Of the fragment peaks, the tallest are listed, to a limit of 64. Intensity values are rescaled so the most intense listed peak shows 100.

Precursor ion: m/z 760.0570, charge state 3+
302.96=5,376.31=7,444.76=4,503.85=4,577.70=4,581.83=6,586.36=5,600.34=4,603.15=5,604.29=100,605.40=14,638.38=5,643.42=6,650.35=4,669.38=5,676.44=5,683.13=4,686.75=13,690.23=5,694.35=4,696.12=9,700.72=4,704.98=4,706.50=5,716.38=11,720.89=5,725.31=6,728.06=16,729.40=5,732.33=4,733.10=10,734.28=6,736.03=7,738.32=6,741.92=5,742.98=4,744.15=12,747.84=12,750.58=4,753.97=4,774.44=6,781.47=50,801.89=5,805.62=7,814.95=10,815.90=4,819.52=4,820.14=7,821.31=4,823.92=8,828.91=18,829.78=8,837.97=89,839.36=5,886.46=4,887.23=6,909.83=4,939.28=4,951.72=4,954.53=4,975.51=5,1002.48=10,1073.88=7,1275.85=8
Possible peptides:
  [+229.1629]-M[+15.9949]M[+15.9949]LDSYSTSLNGIPMK[+229.1629] (confidence 99%)
Precursor error: +1.4 ppm
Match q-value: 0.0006
Protein match: Integral membrane protein (PAPYR_4667, A0ABQ8ULN5)
Organism: Paratrimastix pyriformis
Ions assigned: y1 376.31; y3 604.29; y3 M+1 605.40; b10-18^2 686.75; b10^2 696.12; b11-18^2 744.15; y5 774.44; b12^2 781.47; b13-18^2 828.91; b13^2 837.97; b5 839.36; b14^2 886.46; b6 1002.48

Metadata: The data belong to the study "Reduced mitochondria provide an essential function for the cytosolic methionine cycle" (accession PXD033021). Biological source: Paratrimastix pyriformis. Conditions of this sample: material: cells; tmt channels: differential centrifugation subcellular fractions (LOPIT). Proteins were subjected to digestion with trypsin. Run on Orbitrap Fusion, fragmented with CID. Fragment tolerance: 0.5 m/z.